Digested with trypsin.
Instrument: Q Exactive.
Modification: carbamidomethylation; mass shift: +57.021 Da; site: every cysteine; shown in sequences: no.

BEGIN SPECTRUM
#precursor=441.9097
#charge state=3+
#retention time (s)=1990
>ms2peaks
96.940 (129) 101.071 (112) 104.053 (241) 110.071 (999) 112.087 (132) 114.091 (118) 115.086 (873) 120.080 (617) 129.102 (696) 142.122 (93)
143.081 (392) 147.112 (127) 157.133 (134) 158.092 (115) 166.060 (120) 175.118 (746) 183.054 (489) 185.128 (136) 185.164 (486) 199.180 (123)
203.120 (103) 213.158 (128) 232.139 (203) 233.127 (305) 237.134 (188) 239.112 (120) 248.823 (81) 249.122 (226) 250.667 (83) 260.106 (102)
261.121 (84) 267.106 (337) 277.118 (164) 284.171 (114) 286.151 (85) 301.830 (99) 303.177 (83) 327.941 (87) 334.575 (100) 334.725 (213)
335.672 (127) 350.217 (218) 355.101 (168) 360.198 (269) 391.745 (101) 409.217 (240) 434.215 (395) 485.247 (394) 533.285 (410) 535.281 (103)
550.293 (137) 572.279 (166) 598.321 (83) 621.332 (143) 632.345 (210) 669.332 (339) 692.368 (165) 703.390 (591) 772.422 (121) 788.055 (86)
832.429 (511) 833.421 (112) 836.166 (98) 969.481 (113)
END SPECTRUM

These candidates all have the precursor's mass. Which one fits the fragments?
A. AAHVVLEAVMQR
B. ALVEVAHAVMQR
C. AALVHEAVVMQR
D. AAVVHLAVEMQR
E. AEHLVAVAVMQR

C

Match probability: 0.99
Annotation:
immonium Q: 101.071
immonium M: 104.053
immonium H: 110.071
immonium R-NH3: 112.087
a(2): 115.086
b(2): 143.081
AL-CO internal: 157.133
y(1)-NH3: 158.092
y(1): 175.118
AL internal: 185.128
LV-CO internal: 185.164
LV internal: 213.158
VH internal: 237.134
HE-CO internal: 239.112
MQ internal: 260.106
HE internal: 267.106
y(2)-NH3: 286.151
y(2): 303.177
LVH internal: 350.217
y(3): 434.215
y(8)(2+): 485.247
y(4): 533.285
b(6): 621.332
y(5): 632.345
b(7): 692.368
y(6): 703.390
y(7): 832.429
y(8): 969.481